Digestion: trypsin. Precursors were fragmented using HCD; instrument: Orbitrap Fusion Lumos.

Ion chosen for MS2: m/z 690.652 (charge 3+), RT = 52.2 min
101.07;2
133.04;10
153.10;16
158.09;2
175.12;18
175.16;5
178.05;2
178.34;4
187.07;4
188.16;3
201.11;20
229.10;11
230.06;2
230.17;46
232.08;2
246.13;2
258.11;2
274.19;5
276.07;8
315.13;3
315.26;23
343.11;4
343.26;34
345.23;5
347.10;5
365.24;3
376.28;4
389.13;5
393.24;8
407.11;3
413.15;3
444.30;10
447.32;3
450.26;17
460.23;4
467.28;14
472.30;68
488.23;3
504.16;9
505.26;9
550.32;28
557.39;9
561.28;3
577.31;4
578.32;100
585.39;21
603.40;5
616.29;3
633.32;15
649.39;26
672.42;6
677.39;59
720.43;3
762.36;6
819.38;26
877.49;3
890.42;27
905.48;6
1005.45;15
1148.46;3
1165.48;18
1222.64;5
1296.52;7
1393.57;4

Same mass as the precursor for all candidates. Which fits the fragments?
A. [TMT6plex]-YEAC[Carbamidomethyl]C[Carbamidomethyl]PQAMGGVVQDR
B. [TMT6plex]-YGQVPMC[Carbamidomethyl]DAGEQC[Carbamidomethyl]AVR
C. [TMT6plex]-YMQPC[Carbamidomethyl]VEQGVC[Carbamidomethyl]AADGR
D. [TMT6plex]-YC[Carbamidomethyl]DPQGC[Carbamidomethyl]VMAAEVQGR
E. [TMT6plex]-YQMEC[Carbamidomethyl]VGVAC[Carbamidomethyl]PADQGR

B = [TMT6plex]-YGQVPMC[Carbamidomethyl]DAGEQC[Carbamidomethyl]AVR.

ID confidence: 0.99
Peak identities: 101.07 [imm Q], 133.04 [imm C(cam)], 158.09 [y1-NH3], 175.12 [y1], 187.07 [int(DA)], 201.11 [int(PM-CO)], 229.10 [int(PM)], 230.17 [intact tag], 232.08 [int(C[Carbamidomethyl]A)], 258.11 [int(EQ)], 274.19 [y2], 276.07 [int(C[Carbamidomethyl]D)], 315.13 [int(GEQ)], 345.23 [y3], 347.10 [int(C[Carbamidomethyl]DA)], 365.24 [a1], 389.13 [int(PMC[Carbamidomethyl])], 393.24 [b1], 407.11 [int(MC[Carbamidomethyl]D)], 450.26 [b2], 488.23 [y4-NH3], 504.16 [int(PMC[Carbamidomethyl]D)], 505.26 [y4], 550.32 [a3], 578.32 [b3], 616.29 [y5-NH3], 633.32 [y5], 649.39 [a4], 677.39 [b4], 762.36 [y6], 819.38 [y7], 877.49 [a6], 890.42 [y8], 905.48 [b6], 1005.45 [y9], 1148.46 [y10-NH3], 1165.48 [y10], 1296.52 [y11], 1393.57 [y12]